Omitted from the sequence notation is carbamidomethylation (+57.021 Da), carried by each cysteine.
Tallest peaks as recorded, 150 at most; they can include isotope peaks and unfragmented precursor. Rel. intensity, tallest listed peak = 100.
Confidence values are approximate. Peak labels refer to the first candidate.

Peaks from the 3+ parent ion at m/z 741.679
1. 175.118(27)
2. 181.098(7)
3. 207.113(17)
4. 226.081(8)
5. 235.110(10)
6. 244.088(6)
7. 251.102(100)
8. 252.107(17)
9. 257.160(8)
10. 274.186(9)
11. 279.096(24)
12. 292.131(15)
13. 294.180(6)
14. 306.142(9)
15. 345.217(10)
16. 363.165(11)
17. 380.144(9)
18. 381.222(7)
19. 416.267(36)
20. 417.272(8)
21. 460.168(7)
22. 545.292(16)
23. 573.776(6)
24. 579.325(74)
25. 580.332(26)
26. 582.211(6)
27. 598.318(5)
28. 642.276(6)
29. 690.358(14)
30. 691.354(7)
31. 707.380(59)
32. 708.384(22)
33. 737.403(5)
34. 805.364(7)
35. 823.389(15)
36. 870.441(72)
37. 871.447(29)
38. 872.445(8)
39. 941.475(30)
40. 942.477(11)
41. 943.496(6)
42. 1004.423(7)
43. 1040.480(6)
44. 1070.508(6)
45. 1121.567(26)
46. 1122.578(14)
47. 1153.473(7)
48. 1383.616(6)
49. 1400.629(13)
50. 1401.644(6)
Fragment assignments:
* 175.118 = y1
* 251.102 = a2
* 252.107 = a2 iso1
* 257.160 = y2-NH3
* 274.186 = y2
* 279.096 = b2
* 292.131 = internal YQ
* 306.142 = internal YAA
* 345.217 = y3
* 363.165 = internal AYQ
* 380.144 = b3
* 416.267 = y4
* 417.272 = y4 iso1
* 460.168 = internal SENE
* 579.325 = y5
* 580.332 = y5 iso1
* 582.211 = b5
* 690.358 = y6-NH3
* 707.380 = y6
* 708.384 = y6 iso1
* 805.364 = b7-H2O
* 823.389 = b7
* 870.441 = y7
* 871.447 = y7 iso1
* 872.445 = y7 iso2
* 941.475 = y8
* 942.477 = y8 iso1
* 1070.508 = y9
* 1153.473 = b10
* 1383.616 = y12-NH3
* 1400.629 = y12
Best candidate: DYTSDKISENEAYQYAAVR - very strong, 99%
Formula: C96H143N25O36; Calculated mass: 2222.0128 Da; Cleavages seen: 13 of 18; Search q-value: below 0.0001; Source protein: Glucose-6-phosphate isomerase (pgi, Q04IA2); Protein positions: 240-258; Organism: Streptococcus pneumoniae; Neutral mass: 2222.015 Da; Order not fixed by the main ion series: D1-Y2, S4-D5, K6-I7, S8-N10

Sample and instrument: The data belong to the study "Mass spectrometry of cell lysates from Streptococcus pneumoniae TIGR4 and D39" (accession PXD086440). The study covers Streptococcus pneumoniae TIGR4 and Streptococcus pneumoniae D39. Cell lysates of Streptococcus pneumoniae strains TIGR4, a TIGR4 prp deletion mutant and D39 were fractionated by size-exclusion chromatography to identify an unknown protease. Protein bands from SDS-PAGE of the collected fractions were excised and identified by LC-MS/MS. The proteins underwent trypsin digestion. These spectra were measured on Q Exactive HF.